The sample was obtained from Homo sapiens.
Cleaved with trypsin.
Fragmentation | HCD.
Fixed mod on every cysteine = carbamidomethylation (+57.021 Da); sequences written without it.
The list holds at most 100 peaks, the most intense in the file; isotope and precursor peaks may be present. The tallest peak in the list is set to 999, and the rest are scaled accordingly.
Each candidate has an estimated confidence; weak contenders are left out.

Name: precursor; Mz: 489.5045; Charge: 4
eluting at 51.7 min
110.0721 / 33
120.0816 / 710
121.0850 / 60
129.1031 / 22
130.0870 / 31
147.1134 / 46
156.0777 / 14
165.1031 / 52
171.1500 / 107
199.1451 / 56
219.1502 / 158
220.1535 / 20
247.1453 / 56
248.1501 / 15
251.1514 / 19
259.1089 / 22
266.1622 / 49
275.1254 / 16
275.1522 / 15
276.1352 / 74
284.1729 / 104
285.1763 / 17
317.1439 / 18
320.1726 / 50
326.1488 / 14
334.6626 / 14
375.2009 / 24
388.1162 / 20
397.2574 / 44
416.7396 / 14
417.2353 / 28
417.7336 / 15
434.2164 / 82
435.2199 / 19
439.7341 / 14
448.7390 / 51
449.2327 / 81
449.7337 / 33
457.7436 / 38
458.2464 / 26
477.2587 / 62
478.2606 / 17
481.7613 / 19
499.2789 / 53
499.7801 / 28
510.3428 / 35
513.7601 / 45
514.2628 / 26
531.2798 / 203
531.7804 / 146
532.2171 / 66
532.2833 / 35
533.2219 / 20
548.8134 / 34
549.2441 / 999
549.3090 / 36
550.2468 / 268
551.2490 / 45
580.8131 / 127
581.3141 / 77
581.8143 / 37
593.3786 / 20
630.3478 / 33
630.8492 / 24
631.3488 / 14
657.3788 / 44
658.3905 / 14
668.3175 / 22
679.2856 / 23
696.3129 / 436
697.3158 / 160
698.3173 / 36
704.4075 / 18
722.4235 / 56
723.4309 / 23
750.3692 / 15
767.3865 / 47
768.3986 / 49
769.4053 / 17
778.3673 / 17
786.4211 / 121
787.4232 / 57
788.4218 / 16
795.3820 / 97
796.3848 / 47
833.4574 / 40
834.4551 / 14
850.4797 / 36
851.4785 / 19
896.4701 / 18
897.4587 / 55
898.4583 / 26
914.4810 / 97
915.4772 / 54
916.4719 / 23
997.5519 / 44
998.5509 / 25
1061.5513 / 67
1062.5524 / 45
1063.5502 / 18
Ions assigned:
m/z 147.11: y1 +K
m/z 284.17: y2 +H
m/z 397.26: y3 +L
m/z 510.34: y4 +L
m/z 657.38: y5 +M[Oxidation]
m/z 786.42: y6 +E
m/z 914.48: y7 +Q
m/z 457.74: y7++
m/z 1061.55: y8 +F
m/z 531.28: y8++
m/z 580.81: y9++ +V
m/z 630.35: y10++ +V
m/z 320.17: b2 +RY
m/z 434.22: b3 +N
m/z 549.24: b4 +D
m/z 275.13: b4++
m/z 696.31: b5 +F
m/z 795.38: b6 +V
m/z 129.10: y1-H2O
m/z 130.09: y1-NH3
m/z 266.16: y2-H2O
m/z 593.38: y5-CH4SO
m/z 722.42: y6-CH4SO
m/z 850.48: y7-CH4SO
m/z 896.47: y7-H2O
m/z 897.46: y7-NH3
m/z 448.74: y7-H2O++
m/z 449.23: y7-NH3++
m/z 997.55: y8-CH4SO
m/z 499.28: y8-CH4SO++
m/z 548.81: y9-CH4SO++
m/z 532.22: b4-NH3
m/z 679.29: b5-NH3
m/z 668.32: a5
m/z 767.39: a6
m/z 171.15: int. VV-CO
m/z 199.15: int. VV
m/z 219.15: int. FV-CO
m/z 247.15: int. FV
m/z 251.15: int. LH
m/z 276.14: int. FQ
m/z 110.07: imm. H
m/z 120.08: imm. F
m/z 121.09: imm. F 13C
m/z 220.15: int. FV-CO 13C
m/z 248.15: int. FV 13C
m/z 285.18: y2 13C
m/z 435.22: b3 13C
m/z 449.73: y7-NH3++ 13C
m/z 458.25: y7++ 13C
m/z 499.78: y8-CH4SO++ 13C
m/z 531.78: y8++ 13C
m/z 532.28: y8++ 13C2
m/z 533.22: b4-NH3 13C
m/z 550.25: b4 13C
m/z 551.25: b4 13C2
m/z 581.31: y9++ 13C
m/z 581.81: y9++ 13C2
m/z 630.85: y10++ 13C
m/z 631.35: y10++ 13C2
m/z 697.32: b5 13C
m/z 698.32: b5 13C2
m/z 723.43: y6-CH4SO 13C
m/z 787.42: y6 13C
m/z 788.42: y6 13C2
m/z 796.38: b6 13C
m/z 851.48: y7-CH4SO 13C
m/z 898.46: y7-NH3 13C
m/z 915.48: y7 13C
m/z 998.55: y8-CH4SO 13C
m/z 1062.55: y8 13C
m/z 1063.55: y8 13C2
Proposed sequence: RYNDFVVFQEM[Oxidation]LLHK
Probability correct: 99%
Modifications: oxidation on M11
Calculated monoisotopic mass: 1953.9771 Da
Error: +6.0 ppm
Matched intensity: 90%
Bond coverage: 13 of 14
Neutral mass: 1953.989 Da